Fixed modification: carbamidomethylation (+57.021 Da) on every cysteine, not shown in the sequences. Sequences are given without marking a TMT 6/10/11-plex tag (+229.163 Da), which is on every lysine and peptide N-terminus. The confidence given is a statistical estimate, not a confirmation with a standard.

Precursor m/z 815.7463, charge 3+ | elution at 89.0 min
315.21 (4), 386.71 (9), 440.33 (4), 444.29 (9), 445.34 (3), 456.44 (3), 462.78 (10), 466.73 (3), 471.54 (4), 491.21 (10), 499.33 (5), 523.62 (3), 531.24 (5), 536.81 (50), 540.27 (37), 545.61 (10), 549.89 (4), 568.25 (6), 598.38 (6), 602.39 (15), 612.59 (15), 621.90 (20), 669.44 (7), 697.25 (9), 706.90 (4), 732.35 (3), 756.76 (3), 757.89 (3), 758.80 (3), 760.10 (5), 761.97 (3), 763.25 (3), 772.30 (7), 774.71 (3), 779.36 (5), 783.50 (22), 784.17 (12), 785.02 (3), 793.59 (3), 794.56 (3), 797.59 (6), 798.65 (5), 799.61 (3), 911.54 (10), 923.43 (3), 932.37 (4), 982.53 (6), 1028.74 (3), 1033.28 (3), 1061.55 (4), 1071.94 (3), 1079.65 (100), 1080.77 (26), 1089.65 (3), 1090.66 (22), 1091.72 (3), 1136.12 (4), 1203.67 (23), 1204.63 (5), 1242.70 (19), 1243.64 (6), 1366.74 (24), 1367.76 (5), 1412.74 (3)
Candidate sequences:
1. TLPACCTGLYPATIEQHGAR - high
Chemical formula: C102[13C]4H170N29[15N]O32S2; Precursor mass error: +1.1 ppm; Matched intensity: 62%; Cleavages seen: 14 of 19; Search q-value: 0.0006; Protein's organism: Paratrimastix pyriformis; Neutral mass: 2444.217 Da; Stretches of unproven order: T1-L2, P3-A4, T13-I14, H17-A19
Peak identities: 1079.65 y10, 540.27 y10++, 1080.77 y10 iso1, 1366.74 b10, 1203.67 b9, 1090.66 b8, 621.90 y11++, 1242.70 y11, 602.39 b9++, 612.59 b4, 911.54 y8, 697.25 y6, 444.29 b2, 386.71 b5++, 982.53 y9, 568.25 y5, 1243.64 y11 iso1, 1204.63 b9 iso1, 1367.76 b10 iso1, 1136.12 b19++, 932.37 b6, 440.33 y4, 706.90 y13++, 445.34 b2 iso1, 1091.72 b8 iso1, 1412.74 y13

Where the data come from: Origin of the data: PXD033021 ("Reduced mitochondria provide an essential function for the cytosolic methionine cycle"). The sample under study is from Paratrimastix pyriformis. The sample: material: cells; tmt channels: differential centrifugation subcellular fractions (LOPIT). The protease here was trypsin. Fragmentation by CID; spectra measured on Orbitrap Fusion. Fragment tolerance: 0.5 m/z.